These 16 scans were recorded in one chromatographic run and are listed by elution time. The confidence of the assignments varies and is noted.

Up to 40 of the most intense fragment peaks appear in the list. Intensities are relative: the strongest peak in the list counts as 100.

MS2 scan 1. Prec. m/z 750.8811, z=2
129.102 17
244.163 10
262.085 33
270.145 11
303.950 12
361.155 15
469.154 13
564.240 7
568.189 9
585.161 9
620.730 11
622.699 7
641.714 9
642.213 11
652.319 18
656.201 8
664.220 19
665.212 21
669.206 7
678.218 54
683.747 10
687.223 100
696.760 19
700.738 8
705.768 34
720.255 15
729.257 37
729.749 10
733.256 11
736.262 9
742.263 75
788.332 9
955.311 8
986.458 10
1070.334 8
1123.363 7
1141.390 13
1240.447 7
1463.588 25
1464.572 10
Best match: unidentified

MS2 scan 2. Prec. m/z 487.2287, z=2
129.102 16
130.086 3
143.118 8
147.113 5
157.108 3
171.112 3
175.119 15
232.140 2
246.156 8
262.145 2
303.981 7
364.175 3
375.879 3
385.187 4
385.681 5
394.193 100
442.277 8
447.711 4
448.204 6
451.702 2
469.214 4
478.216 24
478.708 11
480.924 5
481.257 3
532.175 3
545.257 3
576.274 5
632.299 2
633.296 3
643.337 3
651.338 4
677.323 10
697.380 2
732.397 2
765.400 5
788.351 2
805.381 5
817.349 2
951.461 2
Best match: ADHGEPIGR + a sodium ion in place of a proton (+21.982 Da) (site open) (75%)
Ions assigned: 478.216 = precursor-H2O²⁺; 175.119 = y1; 478.708 = precursor-NH3²⁺; 442.277 = y4; 765.400 = y7; 157.108 = y1-H2O; 532.175 = b5; 232.140 = y2

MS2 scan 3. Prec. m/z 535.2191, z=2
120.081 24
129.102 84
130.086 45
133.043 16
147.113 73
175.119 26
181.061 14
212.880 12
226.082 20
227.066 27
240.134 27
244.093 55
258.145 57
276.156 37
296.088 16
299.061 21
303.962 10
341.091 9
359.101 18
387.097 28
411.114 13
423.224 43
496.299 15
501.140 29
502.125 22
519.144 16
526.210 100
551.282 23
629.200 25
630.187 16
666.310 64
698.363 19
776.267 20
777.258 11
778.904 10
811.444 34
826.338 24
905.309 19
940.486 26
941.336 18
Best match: QN(deam)C(cam)DQFEK (99%)
Chemical formula: C43H64N12O18S
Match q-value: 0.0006
Residues whose order the peaks leave open: Q1-N2
Ions assigned: 526.210 = precursor-H2O²⁺; 129.102 = y1-H2O; 147.113 = y1; 666.310 = y5; 258.145 = y2-H2O; 244.093 = b2; 130.086 = y1-NH3; 423.224 = y3; 276.156 = y2; 501.140 = b4-H2O; 387.097 = b3-NH3; 227.066 = b2-NH3; 629.200 = b5-H2O; 120.081 = immonium F; 826.338 = y6; 551.282 = y4; 502.125 = b4-NH3; 226.082 = b2-H2O; 776.267 = b6-H2O; 905.309 = b7-H2O; 133.043 = immonium C(cam); 630.187 = b5-NH3; 777.258 = b6-NH3

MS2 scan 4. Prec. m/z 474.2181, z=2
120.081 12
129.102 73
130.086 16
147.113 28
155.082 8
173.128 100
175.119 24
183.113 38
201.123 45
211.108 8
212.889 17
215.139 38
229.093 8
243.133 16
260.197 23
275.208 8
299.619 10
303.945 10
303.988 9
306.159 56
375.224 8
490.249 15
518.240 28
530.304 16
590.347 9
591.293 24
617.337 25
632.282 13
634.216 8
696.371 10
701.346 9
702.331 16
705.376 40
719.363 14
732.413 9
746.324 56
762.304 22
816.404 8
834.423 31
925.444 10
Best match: GKFEDMAK with a sodium ion in place of a proton (+21.982 Da) (unlocalised) (40%)
Ions assigned: 129.102 = y1-H2O; 201.123 = y2-NH3; 147.113 = y1; 762.304 = y6; 130.086 = y1-NH3; 120.081 = immonium F

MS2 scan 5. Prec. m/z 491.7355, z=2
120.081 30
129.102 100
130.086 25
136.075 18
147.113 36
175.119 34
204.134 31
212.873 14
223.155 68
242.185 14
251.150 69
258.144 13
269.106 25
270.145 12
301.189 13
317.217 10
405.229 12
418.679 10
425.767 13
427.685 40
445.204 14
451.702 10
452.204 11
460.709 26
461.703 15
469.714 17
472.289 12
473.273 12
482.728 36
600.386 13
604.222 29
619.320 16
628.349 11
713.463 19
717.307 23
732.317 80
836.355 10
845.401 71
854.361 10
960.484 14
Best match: HLTGEFEK with a sodium ion in place of a proton (+21.982 Da) (unlocalised) (90%)
Ions assigned: 129.102 = y1-H2O; 732.317 = y6; 845.401 = y7; 251.150 = b2; 223.155 = a2; 147.113 = y1; 482.728 = precursor-H2O²⁺; 120.081 = immonium F; 130.086 = y1-NH3; 445.204 = y3; 418.679 = b7²⁺; 836.355 = b7

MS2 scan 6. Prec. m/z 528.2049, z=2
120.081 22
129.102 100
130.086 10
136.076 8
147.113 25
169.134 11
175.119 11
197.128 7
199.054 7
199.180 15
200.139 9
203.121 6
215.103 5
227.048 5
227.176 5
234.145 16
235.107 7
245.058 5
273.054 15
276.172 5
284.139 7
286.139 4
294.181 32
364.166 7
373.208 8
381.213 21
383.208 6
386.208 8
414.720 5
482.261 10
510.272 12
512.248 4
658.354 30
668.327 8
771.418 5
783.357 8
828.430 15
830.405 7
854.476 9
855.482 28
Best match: C(pyrocam)EDGETFSK (75%)
Ions assigned: 129.102 = y1-H2O; 147.113 = y1; 120.081 = immonium F; 381.213 = y3; 234.145 = y2; 273.054 = b2; 482.261 = y4; 130.086 = y1-NH3; 783.357 = y7; 668.327 = y6; 245.058 = a2

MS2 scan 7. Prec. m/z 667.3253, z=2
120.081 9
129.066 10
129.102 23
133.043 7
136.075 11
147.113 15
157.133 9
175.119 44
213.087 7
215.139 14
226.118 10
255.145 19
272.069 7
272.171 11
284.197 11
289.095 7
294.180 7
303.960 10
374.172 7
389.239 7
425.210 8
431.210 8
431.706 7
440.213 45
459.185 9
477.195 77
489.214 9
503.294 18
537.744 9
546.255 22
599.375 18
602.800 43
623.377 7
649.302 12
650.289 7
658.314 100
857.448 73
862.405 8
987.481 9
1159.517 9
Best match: ELPDPQESIQR, carrying a sodium ion in place of a proton (+21.982 Da) at an undetermined site (90%)
Ions assigned: 658.314 = precursor-H2O²⁺; 477.195 = b4; 857.448 = y7; 175.119 = y1; 602.800 = y10²⁺; 546.255 = y9²⁺; 503.294 = y4; 215.139 = a2; 226.118 = internal-PQ; 489.214 = y8-NH3²⁺; 537.744 = y9-NH3²⁺; 459.185 = b4-H2O; 1159.517 = b10

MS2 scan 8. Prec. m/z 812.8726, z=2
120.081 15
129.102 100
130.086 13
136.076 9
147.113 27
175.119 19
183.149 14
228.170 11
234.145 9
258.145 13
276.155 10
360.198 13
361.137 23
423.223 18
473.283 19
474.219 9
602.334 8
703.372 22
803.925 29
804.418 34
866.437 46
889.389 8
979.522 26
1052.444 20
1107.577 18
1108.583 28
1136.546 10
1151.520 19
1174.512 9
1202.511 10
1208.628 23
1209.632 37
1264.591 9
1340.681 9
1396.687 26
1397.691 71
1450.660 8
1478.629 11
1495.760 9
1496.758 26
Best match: no confident match

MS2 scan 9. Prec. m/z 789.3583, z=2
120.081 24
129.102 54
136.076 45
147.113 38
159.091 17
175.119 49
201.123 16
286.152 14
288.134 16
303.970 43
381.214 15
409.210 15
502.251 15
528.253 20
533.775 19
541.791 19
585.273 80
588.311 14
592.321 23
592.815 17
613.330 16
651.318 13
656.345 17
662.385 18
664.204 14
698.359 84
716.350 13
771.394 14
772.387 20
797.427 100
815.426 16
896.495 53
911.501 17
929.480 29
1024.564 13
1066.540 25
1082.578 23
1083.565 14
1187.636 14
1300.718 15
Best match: DC(triox)GATWVVLGHSER (90%)
Chemical formula: C65H100N20O24S
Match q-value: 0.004
Residues whose order the peaks leave open: D1-C2, G3-A4, H11-E13
Ions assigned: 797.427 = y7; 698.359 = y6; 585.273 = y5; 896.495 = y8; 175.119 = y1; 592.321 = y10²⁺; 1082.578 = y9; 528.253 = y4; 541.791 = y9²⁺; 159.091 = immonium W; 656.345 = y12²⁺; 288.134 = internal-TW; 664.204 = b6-H2O; 286.152 = y2-H2O

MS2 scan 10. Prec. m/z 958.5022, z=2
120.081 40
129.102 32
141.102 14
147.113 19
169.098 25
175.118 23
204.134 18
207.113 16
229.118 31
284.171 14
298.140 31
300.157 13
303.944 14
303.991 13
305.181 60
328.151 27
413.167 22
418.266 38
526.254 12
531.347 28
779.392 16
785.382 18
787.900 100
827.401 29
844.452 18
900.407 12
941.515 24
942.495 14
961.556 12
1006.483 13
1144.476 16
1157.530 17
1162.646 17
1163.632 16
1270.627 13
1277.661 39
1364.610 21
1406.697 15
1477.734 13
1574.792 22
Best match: IDLPAEN(deam)SNSETIIITGK (55%) or IDLPAENSN(deam)SETIIITGK (45%)
These differ only in where the modification sits.
Ions assigned, assuming the first: 787.900 = y15²⁺; 305.181 = y3; 1277.661 = y12; 418.266 = y4; 129.102 = y1-H2O; 229.118 = b2; 298.140 = internal-PAE; 531.347 = y5; 169.098 = internal-PA; 1574.792 = y15; 413.167 = internal-PAEN(deam); 147.113 = y1; 204.134 = y2; 779.392 = y15-NH3²⁺; 1406.697 = y13; 141.102 = internal-PA-CO; 1477.734 = y14; 961.556 = y9

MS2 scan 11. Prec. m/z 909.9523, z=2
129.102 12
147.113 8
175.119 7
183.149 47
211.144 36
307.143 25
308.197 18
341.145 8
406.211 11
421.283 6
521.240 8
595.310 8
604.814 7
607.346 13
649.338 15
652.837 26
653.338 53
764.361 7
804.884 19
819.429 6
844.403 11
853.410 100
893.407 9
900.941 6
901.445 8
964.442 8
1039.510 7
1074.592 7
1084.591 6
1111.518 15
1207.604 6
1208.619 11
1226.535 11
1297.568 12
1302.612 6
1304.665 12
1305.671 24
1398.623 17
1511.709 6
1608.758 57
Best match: LPPLTADFAEDKDVC(cam)K (99%)
Chemical formula: C80H127N19O27S
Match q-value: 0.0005
Residues whose order the peaks leave open: none
Ions assigned: 853.410 = y15²⁺; 1608.758 = y14; 183.149 = a2; 211.144 = b2; 307.143 = y2; 804.884 = y14²⁺; 308.197 = b3; 1398.623 = y12; 649.338 = y5; 1111.518 = y9; 129.102 = y1-H2O; 1297.568 = y11; 844.403 = y15-H2O²⁺; 406.211 = y3; 1226.535 = y10; 893.407 = y7; 595.310 = internal-PPLTAD; 521.240 = y4; 964.442 = y8; 901.445 = precursor-NH3²⁺; 147.113 = y1; 764.361 = y6; 900.941 = precursor-H2O²⁺; 421.283 = b4; 1511.709 = y13

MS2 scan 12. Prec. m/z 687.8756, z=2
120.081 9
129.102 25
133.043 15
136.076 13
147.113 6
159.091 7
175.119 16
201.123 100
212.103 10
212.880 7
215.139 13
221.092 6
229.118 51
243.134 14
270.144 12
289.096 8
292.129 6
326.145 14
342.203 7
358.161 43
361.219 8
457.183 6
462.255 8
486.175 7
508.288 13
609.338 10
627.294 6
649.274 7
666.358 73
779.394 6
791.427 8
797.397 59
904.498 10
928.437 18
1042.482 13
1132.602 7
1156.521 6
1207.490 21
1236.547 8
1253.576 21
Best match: LEDILESIN(deam)SIK (95%)
Chemical formula: C60H103N13O23
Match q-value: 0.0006
Residues whose order the peaks leave open: L1-E2, L5-I8, N9-I11
Ions assigned: 358.161 = b3; 129.102 = y1-H2O; 243.134 = b2; 215.139 = a2; 904.498 = y8; 462.255 = y4; 1132.602 = y10; 147.113 = y1

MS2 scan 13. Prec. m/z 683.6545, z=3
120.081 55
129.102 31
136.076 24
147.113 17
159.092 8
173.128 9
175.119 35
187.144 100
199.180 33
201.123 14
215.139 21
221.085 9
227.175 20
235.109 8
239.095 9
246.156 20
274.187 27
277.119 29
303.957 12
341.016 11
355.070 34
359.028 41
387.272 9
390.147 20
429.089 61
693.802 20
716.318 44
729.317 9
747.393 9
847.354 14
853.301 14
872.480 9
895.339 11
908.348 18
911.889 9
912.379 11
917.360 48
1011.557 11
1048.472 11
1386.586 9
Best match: LLSFMAPIDHTTMN(deam)DDAR (55%)
Ions assigned: 120.081 = immonium F; 175.119 = y1; 199.180 = a2; 246.156 = y2; 693.802 = y12²⁺; 227.175 = b2; 911.889 = y16²⁺; 729.317 = y13²⁺; 1386.586 = y12

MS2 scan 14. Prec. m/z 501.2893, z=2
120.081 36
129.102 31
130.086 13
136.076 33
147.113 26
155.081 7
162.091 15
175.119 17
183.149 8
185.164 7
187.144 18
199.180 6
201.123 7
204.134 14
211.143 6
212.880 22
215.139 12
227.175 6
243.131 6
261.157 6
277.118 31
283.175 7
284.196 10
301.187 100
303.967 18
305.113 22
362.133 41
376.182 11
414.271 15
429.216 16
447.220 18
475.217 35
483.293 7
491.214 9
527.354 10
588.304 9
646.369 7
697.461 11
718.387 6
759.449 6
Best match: (+26)-YDGIILPGK (90%)
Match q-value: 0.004
Residues whose order the peaks leave open: Y1-D2
Ions assigned: 301.187 = y3; 362.133 = b3; 475.217 = b4; 136.076 = immonium Y; 129.102 = y1-H2O; 277.118 = a2; 147.113 = y1; 305.113 = b2; 447.220 = a4; 162.091 = a1; 414.271 = y4; 204.134 = y2; 130.086 = y1-NH3; 697.461 = y7; 527.354 = y5; 284.196 = internal-GII; 588.304 = b5; 183.149 = internal-LP-CO; 283.175 = y3-H2O; 155.081 = internal-PG; 199.180 = internal-II-CO; 227.175 = internal-II; 211.143 = internal-LP

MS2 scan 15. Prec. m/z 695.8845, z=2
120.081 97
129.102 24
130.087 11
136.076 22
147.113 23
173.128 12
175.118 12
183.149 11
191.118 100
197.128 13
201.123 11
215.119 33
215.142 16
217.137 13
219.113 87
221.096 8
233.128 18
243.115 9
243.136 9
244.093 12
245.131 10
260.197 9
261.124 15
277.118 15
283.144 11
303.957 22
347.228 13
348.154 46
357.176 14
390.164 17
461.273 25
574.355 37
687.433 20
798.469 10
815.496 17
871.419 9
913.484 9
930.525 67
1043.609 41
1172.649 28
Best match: LM(ox)SDLQKLIQ(deam)GK (30%) or AFLDELKAENIK (20%) or LM(ox)SLDQKLIQ(deam)GK (10%)
Ions assigned, assuming the first: 348.154 = b3; 1043.609 = y9; 129.102 = y1-H2O; 147.113 = y1; 687.433 = y6; 233.128 = a2; 815.496 = y7; 261.124 = b2; 357.176 = internal-DLQ; 197.128 = b2-CH4SO; 130.087 = y1-NH3; 798.469 = y7-NH3; 243.115 = b2-H2O

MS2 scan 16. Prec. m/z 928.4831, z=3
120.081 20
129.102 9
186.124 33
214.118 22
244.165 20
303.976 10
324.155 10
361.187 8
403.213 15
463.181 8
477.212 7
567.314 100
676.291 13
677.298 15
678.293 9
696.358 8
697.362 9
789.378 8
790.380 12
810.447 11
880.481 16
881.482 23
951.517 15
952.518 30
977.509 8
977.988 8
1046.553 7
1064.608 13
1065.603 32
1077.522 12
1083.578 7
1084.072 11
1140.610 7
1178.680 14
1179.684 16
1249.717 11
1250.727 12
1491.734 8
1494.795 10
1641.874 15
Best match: none found

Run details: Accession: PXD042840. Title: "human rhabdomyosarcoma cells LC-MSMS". Species: Homo sapiens. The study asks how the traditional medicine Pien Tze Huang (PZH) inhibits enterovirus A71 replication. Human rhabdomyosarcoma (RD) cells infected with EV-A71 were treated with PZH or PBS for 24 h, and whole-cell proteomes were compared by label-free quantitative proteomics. The sample: strain: RD cell line; EV-A71 strain H; material: cells; medium: DMEM with 2% FBS; treatment: EV-A71 infection + Pien Tze Huang; dose: 20 µg/mL Pien Tze Huang; MOI 0.01; time: 24 h. Protease used: trypsin. Recorded with HCD fragmentation (instrument: Q Exactive HF).